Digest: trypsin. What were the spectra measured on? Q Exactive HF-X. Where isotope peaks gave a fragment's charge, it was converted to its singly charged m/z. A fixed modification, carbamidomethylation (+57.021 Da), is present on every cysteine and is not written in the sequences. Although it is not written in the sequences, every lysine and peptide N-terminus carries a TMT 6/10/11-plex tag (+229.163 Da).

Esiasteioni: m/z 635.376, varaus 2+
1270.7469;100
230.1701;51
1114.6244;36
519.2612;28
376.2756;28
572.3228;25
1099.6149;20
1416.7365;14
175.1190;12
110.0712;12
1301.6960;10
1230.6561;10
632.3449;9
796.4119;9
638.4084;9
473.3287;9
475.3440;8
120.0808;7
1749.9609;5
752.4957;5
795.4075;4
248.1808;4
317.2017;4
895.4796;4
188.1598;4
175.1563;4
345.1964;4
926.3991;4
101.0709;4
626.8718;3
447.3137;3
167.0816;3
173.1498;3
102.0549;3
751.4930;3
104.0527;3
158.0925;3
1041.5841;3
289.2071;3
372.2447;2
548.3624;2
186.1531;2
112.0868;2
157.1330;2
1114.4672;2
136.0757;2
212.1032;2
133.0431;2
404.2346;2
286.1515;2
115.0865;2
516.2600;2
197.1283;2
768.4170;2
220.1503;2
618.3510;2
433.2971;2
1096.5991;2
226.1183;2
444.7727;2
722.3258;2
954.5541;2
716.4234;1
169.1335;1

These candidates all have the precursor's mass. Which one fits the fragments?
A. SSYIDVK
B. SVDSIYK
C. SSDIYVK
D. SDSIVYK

Answer: C
Ion types: b and y; matched: 5 for A, 2 for B, 9 for C and 6 for D.

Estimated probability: 99%
Assigned peaks: 230.1701 [cleaved tag], 519.2612 [b3], 376.2756 [y1], 632.3449 [b4], 638.4084 [y3], 475.3440 [y2], 795.4075 [b5], 317.2017 [b1], 751.4930 [y4], 289.2071 [a1], 136.0757 [imm. Y], 404.2346 [b2]